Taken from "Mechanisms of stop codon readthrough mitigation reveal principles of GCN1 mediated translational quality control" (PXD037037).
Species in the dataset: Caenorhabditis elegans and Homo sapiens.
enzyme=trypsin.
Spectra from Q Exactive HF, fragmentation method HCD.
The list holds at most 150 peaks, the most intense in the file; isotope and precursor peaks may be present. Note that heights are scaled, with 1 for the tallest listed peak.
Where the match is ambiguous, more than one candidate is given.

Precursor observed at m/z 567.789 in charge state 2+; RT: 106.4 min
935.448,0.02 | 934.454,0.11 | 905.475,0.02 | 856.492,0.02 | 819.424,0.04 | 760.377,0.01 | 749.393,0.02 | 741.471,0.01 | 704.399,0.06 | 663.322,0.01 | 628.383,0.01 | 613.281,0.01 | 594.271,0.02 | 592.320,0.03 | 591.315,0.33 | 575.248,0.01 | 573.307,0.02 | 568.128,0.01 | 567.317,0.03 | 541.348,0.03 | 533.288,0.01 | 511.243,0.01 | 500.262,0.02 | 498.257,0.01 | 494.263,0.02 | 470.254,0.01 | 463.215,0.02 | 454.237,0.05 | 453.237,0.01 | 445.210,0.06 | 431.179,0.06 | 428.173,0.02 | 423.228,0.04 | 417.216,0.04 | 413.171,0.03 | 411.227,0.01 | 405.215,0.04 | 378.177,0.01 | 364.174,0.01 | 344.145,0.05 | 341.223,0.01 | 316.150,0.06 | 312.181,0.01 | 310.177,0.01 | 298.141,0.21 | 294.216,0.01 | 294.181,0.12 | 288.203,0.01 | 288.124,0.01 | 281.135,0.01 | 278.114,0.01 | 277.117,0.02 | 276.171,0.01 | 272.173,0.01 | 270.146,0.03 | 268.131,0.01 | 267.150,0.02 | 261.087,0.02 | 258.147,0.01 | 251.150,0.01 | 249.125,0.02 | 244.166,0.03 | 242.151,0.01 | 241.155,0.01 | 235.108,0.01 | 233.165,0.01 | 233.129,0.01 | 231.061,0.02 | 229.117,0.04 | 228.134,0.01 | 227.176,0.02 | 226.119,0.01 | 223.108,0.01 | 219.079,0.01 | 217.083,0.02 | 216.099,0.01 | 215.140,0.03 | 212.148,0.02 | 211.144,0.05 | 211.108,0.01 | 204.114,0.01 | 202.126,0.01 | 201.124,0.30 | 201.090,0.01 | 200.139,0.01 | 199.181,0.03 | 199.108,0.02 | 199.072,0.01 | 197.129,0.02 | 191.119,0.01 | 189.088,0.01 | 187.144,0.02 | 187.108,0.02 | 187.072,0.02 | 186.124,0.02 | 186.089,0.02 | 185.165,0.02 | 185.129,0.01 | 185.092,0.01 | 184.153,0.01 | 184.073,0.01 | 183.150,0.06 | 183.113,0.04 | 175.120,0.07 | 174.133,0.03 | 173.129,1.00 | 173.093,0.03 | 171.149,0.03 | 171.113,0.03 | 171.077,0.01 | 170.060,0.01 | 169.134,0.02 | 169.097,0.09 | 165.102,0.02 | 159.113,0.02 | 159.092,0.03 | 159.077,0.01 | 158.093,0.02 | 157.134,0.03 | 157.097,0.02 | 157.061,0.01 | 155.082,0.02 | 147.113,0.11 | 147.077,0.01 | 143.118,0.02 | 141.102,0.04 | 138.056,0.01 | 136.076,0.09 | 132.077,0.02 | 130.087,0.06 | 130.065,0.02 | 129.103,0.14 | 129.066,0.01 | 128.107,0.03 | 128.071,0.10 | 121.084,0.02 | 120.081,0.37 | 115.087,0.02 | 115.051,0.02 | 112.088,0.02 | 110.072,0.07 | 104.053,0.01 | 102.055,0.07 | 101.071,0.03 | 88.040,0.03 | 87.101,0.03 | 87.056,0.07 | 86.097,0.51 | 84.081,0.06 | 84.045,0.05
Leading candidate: SLDDIPAEFK
Confidence in the match: 99%
Elemental formula: C51H79N11O18
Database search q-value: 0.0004
Protein match: Fatty-acid and retinol-binding protein 1 (far-6, Q9XUB7)
Residues: 26-35
Protein's organism: Caenorhabditis elegans
Neutral mass: 1133.563 Da
Termini: one end was not made by the enzyme
Assigned peaks: 173.129 a2; 86.097 imm. L/I; 120.081 imm. F; 591.315 y5; 201.124 b2; 298.141 b3-H2O; 129.103 y1-H2O; 294.181 y2; 934.454 y8; 147.113 y1; 169.097 int(PA); 102.055 imm. E; 84.081 imm. K-NH3; 445.210 int(PAEF); 130.087 y1-NH3; 704.399 y6; 431.179 b4; 183.150 int(IP-CO); 316.150 b3; 211.144 int(IP); 344.145 int(LDD); 84.045 imm. E-H2O; 229.117 int(LD); 405.215 y3-H2O; 141.102 int(PA-CO); 183.113 b2-H2O; 423.228 y3; 819.424 y7; 592.320 y5 iso1; 174.133 a2 iso1; 87.101 imm. L/I iso1; 88.040 imm. D; 413.171 b4-H2O; 231.061 int(DD); 121.084 imm. F iso1; 249.125 int(EF-CO); 494.263 y4; 212.148 int(IP) iso1; 573.307 y5-H2O; 277.117 int(EF); 276.171 y2-H2O; 202.126 b2 iso1; 184.153 int(IP-CO) iso1; 411.227 int(IPAE)